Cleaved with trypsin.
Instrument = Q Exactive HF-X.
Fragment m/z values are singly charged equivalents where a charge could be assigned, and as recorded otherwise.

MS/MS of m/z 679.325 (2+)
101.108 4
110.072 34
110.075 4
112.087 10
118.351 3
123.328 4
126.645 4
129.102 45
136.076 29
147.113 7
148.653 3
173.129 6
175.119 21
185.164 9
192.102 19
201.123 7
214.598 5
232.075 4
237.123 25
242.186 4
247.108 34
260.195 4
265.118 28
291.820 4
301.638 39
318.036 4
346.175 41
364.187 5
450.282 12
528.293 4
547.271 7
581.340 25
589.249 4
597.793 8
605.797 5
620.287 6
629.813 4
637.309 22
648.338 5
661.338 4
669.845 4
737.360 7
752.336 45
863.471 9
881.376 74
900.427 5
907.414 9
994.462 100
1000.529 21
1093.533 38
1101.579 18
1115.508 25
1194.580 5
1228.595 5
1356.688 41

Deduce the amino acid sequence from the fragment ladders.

Precursor neutral mass is 1356.635 Da (m/z 679.325, charge state 2+).

Take water plus a proton (19.018) as the start and read the y series from the C-terminus:
y1 175.119: +156.101 = R
y? 637.309: +462.190 = an unread stretch
y? 752.336: +115.027 = D
y? 881.376: +129.040 = E
y? 994.462: +113.086 = L/I
y? 1093.533: +99.071 = V
y? 1194.580: +101.047 = T
Last y ion to whole peptide (MH+): 163.06 = Y

With a proton (1.007) as the starting point, the b ladder from the N-terminus reads:
b2 265.118: +264.111 = maybe T + Y; order not shown
b3 364.187: +99.069 = V

These singly charged ions give only part of the sequence: YTVLED(462.190 Da)R. Read L as L or I.

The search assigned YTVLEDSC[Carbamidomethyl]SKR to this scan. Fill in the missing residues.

SC[Carbamidomethyl]SK accounts for the 462.190 gap (calc. 462.190).
Peptide mass: 1356.634 Da (calculated).

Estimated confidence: 0.99
Identified fragments: y1 +R (175.119), y5 (637.309), y6 +D (752.336), y7 +E (881.376), y8 +L (994.462), y9 +V (1093.533), y9++ (547.271), y10 +T (1194.580), y10++ (597.793), b2 +YT (265.118), b3 +V (364.187), y5-NH3 (620.287), b2-H2O (247.108), b3-H2O (346.175), a2 (237.123), int. TV-CO (173.129), int. TV (201.123), imm K (101.108), imm R-NH3 (112.087), imm Y (136.076)